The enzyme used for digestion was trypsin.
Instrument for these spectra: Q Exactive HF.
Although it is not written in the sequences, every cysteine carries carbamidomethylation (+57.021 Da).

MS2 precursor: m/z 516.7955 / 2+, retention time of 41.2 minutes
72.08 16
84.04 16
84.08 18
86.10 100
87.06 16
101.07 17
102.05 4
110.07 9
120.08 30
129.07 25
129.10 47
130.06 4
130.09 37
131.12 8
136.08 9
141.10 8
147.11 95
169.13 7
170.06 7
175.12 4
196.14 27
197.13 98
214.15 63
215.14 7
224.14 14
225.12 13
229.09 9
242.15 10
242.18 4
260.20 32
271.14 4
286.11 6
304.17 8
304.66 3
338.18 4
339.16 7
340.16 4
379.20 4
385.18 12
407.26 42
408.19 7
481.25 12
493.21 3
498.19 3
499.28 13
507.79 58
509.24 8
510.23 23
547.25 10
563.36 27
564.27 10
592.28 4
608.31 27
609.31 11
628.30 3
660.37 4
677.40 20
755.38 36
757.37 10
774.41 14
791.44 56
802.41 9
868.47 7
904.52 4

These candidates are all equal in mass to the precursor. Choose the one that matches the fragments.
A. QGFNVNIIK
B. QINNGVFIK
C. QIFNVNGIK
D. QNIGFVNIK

B fits best.

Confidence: 0.99
Matched peaks:
147.11  y1
260.20  y2
407.26  y3
563.36  y5
677.40  y6
791.44  y7
904.52  y8
242.15  b2
129.10  y1-H2O
130.09  y1-NH3
242.18  y2-H2O
660.37  y6-NH3
774.41  y7-NH3
224.14  b2-H2O
225.12  b2-NH3
338.18  b3-H2O
339.16  b3-NH3
509.24  b5-H2O
510.23  b5-NH3
608.31  b6-H2O
609.31  b6-NH3
755.38  b7-H2O
868.47  b8-H2O
101.07  a1
214.15  a2
507.79  p-H2O^2
229.09  internal-NN
271.14  internal-NGV
286.11  internal-NNG
304.17  internal-GVF
385.18  internal-NNGV
72.08  imm(V)
84.04  imm(Q-NH3)
84.08  imm(K-NH3)
86.10  imm(L/I)
87.06  imm(N)
120.08  imm(F)